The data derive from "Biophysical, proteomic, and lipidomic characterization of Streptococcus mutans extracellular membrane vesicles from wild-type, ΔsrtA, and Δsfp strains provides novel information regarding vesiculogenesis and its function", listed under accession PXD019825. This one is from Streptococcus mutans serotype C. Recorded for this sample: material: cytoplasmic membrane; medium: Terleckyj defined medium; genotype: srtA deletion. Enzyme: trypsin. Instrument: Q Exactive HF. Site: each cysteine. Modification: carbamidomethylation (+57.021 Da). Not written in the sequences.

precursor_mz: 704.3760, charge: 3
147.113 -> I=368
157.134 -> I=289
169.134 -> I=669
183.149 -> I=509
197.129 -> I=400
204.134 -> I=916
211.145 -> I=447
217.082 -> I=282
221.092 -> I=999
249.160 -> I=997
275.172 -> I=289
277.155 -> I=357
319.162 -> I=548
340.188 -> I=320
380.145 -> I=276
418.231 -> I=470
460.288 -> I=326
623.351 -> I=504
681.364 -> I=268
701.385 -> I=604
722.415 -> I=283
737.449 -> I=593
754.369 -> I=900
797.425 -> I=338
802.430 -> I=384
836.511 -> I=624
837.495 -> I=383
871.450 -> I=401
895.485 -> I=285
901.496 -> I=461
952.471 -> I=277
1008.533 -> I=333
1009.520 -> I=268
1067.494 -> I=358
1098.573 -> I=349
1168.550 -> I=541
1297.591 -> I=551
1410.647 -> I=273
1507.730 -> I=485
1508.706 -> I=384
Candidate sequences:
1. YGTPVAGSQIKN[Deamidated]TLYVVDGK - low
2. YGTPVAGSQ[Deamidated]IKNTLYVVDGK - very low
3. YGTPVAGSQIKNTLYVVDGK at M+1 - very low
Species: Streptococcus mutans
Marked peaks, assuming the first: 147.11: y1; 204.13: y2; 319.16: y3; 418.23: y4; 1009.52: y9; 797.43: y15^2; 895.49: y17^2; 221.09: b2; 681.36: y12-17^2